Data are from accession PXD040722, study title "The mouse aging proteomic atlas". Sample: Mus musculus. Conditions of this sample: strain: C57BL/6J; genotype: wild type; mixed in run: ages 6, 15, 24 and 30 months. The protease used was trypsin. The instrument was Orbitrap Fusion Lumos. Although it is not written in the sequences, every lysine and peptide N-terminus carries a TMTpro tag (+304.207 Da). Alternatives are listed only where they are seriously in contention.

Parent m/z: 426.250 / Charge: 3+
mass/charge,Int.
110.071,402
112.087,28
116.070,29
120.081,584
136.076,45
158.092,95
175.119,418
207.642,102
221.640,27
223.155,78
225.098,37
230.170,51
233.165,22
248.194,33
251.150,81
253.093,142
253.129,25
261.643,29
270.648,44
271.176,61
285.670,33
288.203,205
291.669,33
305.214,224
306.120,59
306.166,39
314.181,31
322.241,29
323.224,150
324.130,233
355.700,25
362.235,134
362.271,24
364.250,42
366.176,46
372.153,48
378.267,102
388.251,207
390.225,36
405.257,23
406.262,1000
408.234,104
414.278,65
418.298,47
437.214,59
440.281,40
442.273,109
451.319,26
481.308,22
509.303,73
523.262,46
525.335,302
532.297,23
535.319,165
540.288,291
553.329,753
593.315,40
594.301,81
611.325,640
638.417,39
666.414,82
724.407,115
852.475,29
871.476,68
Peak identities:
175.119,y1 +R
288.203,y2 +I
540.288,y4 +DH
270.648,y4^2+
611.325,y5 +A
306.166,y5^2+
724.407,y6 +I
871.476,y7 +F
406.262,b1 +T
553.329,b2 +F
666.414,b3 +I
852.475,b5 +AD
158.092,y1-NH3
271.176,y2-NH3
408.234,y3-NH3
523.262,y4-NH3
261.643,y4-H2O^2+
593.315,y5-H2O
594.301,y5-NH3
535.319,b2-H2O
378.267,a1
525.335,a2
638.417,a3
223.155,HI-CO internal
225.098,DH-CO internal
251.150,HI internal
253.093,DH internal
324.130,ADH internal
366.176,DHI internal
437.214,IADH internal
110.071,imm H
112.087,imm R-NH3
120.081,imm F
305.214,tag ion
Assignment: TFIADHIR, secure, 99%
Molecular formula: C52[13C]7H94N14[15N]2O15 | Intensity explained: 80% | Protein: S-formylglutathione hydrolase (Esd, Q9R0P3) | Position in protein: 267-274 | Observed mass: 1275.728 Da | Cleavage: one end was not made by the enzyme